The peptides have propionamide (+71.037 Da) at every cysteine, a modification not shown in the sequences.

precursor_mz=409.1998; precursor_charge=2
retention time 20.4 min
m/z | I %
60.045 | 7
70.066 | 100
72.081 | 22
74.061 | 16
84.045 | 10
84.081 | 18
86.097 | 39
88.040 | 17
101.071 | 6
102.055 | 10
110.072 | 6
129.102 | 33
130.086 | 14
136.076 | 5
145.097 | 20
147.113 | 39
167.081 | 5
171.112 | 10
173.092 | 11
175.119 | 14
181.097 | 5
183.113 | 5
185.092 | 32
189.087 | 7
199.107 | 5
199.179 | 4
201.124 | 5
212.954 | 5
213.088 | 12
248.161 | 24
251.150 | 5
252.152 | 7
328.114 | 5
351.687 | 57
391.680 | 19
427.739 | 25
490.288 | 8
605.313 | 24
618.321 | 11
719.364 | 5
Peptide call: DPDELTK
Chance of being right: 0.99
Mods: none | Elemental formula: C34H56N8O15 | Calculated mass: 816.3865 Da | Precursor error: -1.8 ppm | Precursor neutral mass: 816.385 Da
Peak labels: P immonium = 70.07 | T immonium = 74.06 | E-18 immonium = 84.05 | K-17 immonium = 84.08 | L/I immonium = 86.10 | a1 = 88.04 | E immonium = 102.06 | y1-18 = 129.10 | y1-17 = 130.09 | y1 = 147.11 | a2 = 185.09 | b2 = 213.09 | y2 = 248.16 | b3 = 328.11 | y6^2 = 351.69 | y4 = 490.29 | y5 = 605.31

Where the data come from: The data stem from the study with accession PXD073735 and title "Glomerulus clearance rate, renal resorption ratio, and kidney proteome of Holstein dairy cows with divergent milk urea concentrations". The sample was taken from Bos taurus. Sample conditions: strain: German Holstein; material: kidney cortex and medulla; medium: total mixed ration, 15% crude protein. The protein sample was treated with trypsin for digestion. The mass spectrometer was Q Exactive HF.